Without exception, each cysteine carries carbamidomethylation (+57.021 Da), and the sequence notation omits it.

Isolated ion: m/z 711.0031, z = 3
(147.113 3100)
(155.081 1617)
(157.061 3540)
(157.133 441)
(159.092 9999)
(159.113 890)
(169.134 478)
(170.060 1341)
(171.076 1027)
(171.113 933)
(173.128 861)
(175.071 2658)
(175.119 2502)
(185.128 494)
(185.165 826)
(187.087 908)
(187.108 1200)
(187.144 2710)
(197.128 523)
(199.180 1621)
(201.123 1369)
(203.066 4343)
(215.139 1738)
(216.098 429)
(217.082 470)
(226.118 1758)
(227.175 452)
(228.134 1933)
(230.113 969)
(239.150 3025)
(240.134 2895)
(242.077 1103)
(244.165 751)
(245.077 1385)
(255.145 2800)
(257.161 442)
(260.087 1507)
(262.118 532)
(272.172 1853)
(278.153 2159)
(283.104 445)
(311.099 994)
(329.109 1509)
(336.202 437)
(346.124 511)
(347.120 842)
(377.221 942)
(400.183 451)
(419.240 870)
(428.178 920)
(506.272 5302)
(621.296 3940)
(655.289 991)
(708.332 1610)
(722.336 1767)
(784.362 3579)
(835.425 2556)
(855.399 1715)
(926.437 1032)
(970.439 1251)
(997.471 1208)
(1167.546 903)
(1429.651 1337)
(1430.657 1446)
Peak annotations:
m/z 175.119: y1 +R
m/z 272.172: y2 +P
m/z 419.240: y3 +F
m/z 506.272: y4 +S
m/z 621.296: y5 +N[+0.9840]
m/z 784.362: y6 +Y
m/z 970.439: y7 +W
m/z 1429.651: y12
m/z 203.066: b2 +SD
m/z 260.087: b3 +G
m/z 347.120: b4 +S
m/z 255.145: y2-NH3
m/z 242.077: b3-H2O
m/z 329.109: b4-H2O
m/z 428.178: b5-H2O
m/z 175.071: a2
m/z 155.081: internal PG
m/z 159.113: internal SV-CO
m/z 187.108: internal SV
m/z 228.134: internal VQ
m/z 257.161: internal QK
m/z 159.092: immonium W
m/z 1430.657: y12+i
Assignment: SDGSVQKPGFSAWYN[+0.9840]SFPR (secure)
Mods: deamidation on N15
Intensity explained: 51%
Order taken from the database: S1-D2, V5-K7, P8-A12

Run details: Digestion enzyme: trypsin. Note that the data were acquired on Q Exactive with HCD fragmentation.